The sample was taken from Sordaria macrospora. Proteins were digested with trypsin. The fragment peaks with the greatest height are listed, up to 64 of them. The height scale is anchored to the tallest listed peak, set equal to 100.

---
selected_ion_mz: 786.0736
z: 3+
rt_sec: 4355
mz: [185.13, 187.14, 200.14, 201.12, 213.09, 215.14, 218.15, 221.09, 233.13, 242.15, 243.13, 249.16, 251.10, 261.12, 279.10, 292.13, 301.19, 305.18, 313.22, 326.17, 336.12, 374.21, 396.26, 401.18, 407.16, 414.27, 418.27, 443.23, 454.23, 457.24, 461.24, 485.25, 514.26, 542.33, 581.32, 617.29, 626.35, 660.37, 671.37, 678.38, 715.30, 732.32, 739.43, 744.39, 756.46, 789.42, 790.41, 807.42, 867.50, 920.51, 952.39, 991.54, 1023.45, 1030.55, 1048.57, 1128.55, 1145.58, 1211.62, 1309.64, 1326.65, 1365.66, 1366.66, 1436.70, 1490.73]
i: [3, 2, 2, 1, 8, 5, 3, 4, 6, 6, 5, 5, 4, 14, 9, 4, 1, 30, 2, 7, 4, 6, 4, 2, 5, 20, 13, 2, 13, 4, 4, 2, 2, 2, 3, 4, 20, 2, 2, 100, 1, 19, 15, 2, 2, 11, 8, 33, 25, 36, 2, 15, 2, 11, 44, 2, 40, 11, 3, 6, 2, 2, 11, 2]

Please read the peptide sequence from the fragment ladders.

Precursor m/z 786.0736, charge 3+, neutral mass 2355.199 Da.

y-ion series, C-terminus onward, starting at 19.018 (water plus a proton):
y2 218.15: +199.13 = possibly A + K (order not shown)
y3 305.18: +87.03 = S
y4 418.27: +113.09 = L/I
y5 581.32: +163.05 = Y
y6 678.38: +97.06 = P
y7 807.42: +129.04 = E
y8 920.51: +113.09 = L/I
y9 991.54: +71.03 = A
y10 1048.57: +57.03 = G
y11 1211.62: +163.05 = Y
y12 1326.65: +115.03 = D
End of the y ladder to MH+: 1029.56 = a gap, left open

The b series goes from the N-terminus, and its starting value is a proton (1.007):
b2 200.14: +199.13 = possibly A + K (order not shown)
b3 301.19: +101.05 = T
b4 414.27: +113.08 = L/I
b6 626.35: +212.08 = possibly D + P (order not shown)
b7 739.43: +113.08 = L/I
b8 867.50: +128.07 = Q
b9 1030.55: +163.05 = Y
b10 1145.58: +115.03 = D
b12 1365.66: +220.08 = possibly G + Y (order not shown)
b13 1436.70: +71.04 = A

What the steps support is [199.13 Da]TL[212.08 Da]LQYDYGALEPYLS[199.13 Da]; they leave the rest open. Leu and Ile weigh the same, so both are written L.

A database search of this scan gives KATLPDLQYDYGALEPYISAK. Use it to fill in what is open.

KA accounts for the 199.13 gap (calc. 199.132).
PD accounts for the 212.08 gap (calc. 212.080).
AK accounts for the 199.13 gap (calc. 199.132).
The whole peptide comes to 2355.200 Da, against 2355.199 measured.

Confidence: 99%
Fragment ions:
218.15	y2
305.18	y3
418.27	y4
581.32	y5
678.38	y6
807.42	y7
920.51	y8
991.54	y9
1048.57	y10
1211.62	y11
1326.65	y12
200.14	b2
301.19	b3
414.27	b4
626.35	b6
739.43	b7
867.50	b8
1030.55	b9
1145.58	b10
1365.66	b12
1436.70	b13
201.12	y2-17
660.37	y6-18
789.42	y7-18
790.41	y7-17
1309.64	y12-17
396.26	b4-18
1128.55	b10-17
185.13	internal AL
187.14	internal TL-28
213.09	internal PD
215.14	internal TL
221.09	internal YG
233.13	internal PY-28
242.15	internal LQ
243.13	internal LE
251.10	internal YD-28
261.12	internal PY
279.10	internal YD
292.13	internal QY
326.17	internal LPD
336.12	internal DYG
374.21	internal PYI
407.16	internal QYD
454.23	internal PDLQ
461.24	internal PYIS
617.29	internal PDLQY
732.32	internal PDLQYD
1366.66	b12 13C